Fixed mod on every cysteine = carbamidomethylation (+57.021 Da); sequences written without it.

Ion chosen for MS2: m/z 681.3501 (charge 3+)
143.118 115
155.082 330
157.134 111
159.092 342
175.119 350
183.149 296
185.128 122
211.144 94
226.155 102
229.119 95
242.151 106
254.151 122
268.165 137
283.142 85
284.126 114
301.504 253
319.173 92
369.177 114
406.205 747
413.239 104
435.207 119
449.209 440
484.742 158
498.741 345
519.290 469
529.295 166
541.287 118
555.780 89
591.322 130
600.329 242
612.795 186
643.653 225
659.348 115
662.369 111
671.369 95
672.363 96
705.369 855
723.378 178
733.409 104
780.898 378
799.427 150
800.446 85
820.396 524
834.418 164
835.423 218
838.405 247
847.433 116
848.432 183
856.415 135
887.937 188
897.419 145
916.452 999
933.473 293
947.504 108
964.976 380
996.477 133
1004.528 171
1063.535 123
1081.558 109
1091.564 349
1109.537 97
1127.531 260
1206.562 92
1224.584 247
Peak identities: 916.452 (y16++), 705.369 (y6), 406.205 (y4), 820.396 (y7), 519.290 (y5), 964.976 (y17++), 780.898 (y13++), 175.119 (y1), 159.092 (immonium W), 155.082 (int. PG), 183.149 (a2), 933.473 (y8), 838.405 (y14++), 643.653 (y17+++), 887.937 (y15++), 723.378 (y12++), 268.165 (b3), 254.151 (int. PGV), 369.177 (int. PGVD), 229.119 (int. LD), 211.144 (b2), 319.173 (y3)
ID: LPGVDDREQVLDWLSGSR - near certain
PTMs: none
Elemental formula: C88H140N26O30
Calculated monoisotopic mass: 2041.0229 Da
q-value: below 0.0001
Stretches of unproven order: R7-V10, G16-S17

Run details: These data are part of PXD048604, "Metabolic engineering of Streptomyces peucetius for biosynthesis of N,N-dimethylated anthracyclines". The sample comes from Streptomyces peucetius subsp. caesius. The sample was digested using trypsin. The instrument in this experiment was Q Exactive HF; ions were fragmented by HCD.